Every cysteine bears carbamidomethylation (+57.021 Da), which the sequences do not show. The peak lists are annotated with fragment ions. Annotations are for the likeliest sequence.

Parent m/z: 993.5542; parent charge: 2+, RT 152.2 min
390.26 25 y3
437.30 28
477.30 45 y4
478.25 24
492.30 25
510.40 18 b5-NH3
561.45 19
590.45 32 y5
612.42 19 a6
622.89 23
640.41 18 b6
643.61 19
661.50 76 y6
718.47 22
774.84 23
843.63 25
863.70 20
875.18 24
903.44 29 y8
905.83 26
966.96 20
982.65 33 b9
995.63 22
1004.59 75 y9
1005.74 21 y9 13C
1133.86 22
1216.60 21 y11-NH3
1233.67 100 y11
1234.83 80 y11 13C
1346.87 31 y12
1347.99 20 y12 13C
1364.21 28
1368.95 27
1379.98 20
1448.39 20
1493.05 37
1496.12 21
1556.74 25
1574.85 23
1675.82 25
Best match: TPITNLITQTEIALSQSR (0.99)
Molecular formula: C85H148N24O30; Error: +7.3 ppm; Intensity explained: 53%; Backbone bonds with an ion: 8 of 17; From protein: Sensor histidine kinase CusS (cusS, Q8XBY4); Protein positions: 275-292; Species: Escherichia coli; Measured neutral mass: 1985.094 Da

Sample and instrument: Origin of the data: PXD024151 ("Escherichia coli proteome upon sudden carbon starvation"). This one is from Escherichia coli. The sample: material: cells. The peptides come from proteins digested with trypsin. Instrument: LTQ Orbitrap Elite (fragmentation by CID). Fragments were measured at unit resolution, so match them within 0.5 m/z.